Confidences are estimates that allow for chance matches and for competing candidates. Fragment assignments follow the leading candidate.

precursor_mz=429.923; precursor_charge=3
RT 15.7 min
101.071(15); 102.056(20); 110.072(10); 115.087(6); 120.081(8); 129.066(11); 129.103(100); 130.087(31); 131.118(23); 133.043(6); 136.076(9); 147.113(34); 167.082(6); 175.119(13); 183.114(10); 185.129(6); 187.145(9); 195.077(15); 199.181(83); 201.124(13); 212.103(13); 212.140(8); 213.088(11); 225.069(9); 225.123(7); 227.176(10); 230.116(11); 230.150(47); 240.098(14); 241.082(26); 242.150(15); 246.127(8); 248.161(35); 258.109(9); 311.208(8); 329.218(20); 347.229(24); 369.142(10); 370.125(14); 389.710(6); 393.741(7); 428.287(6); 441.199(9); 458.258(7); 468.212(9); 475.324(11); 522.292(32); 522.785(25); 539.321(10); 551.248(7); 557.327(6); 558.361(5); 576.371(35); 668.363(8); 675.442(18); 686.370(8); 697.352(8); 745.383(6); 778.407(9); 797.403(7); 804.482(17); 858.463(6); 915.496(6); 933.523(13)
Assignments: 101.071: Q immonium, 102.056: E immonium, 129.103: y_1-H2O, 130.087: y_1-NH3, 147.113: y_1, 183.114: internal-VT-H2O, 199.181: a_2, 201.124: internal-VT, 227.176: b_2, 230.116: internal-QE-CO, 230.150: y_2-H2O, 240.098: internal-QE-H2O, 242.150: internal-LQ, 248.161: y_2, 258.109: internal-QE, 329.218: y_3-H2O, 347.229: y_3, 393.741: y_7-H2O²⁺, 428.287: internal-VTKV, 458.258: y_8-H2O²⁺, 475.324: y_4, 522.292: y_9-H2O²⁺, 522.785: y_9-NH3²⁺, 558.361: y_5-H2O, 576.371: y_5, 675.442: y_6, 804.482: y_7, 933.523: y_8
Suggested sequence: LLQEEVTKVTK [confident, 99%]
Modified residues: none
Formula: C57H102N14O19
Share of listed intensity explained: 66%
Cleavages seen: 9 of 10
From protein: Periostin (POSTN, Q15063)
Protein's organism: Homo sapiens
Measured neutral mass: 1286.747 Da

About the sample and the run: The biological source of the sample is Homo sapiens. Conditions of this sample: strain: normal human dermal fibroblasts (primary); material: cell culture supernatant (secreted proteins); treatment: untreated control; method: label-free DDA, Q Exactive. The proteins had been digested by trypsin. Acquired with HCD fragmentation.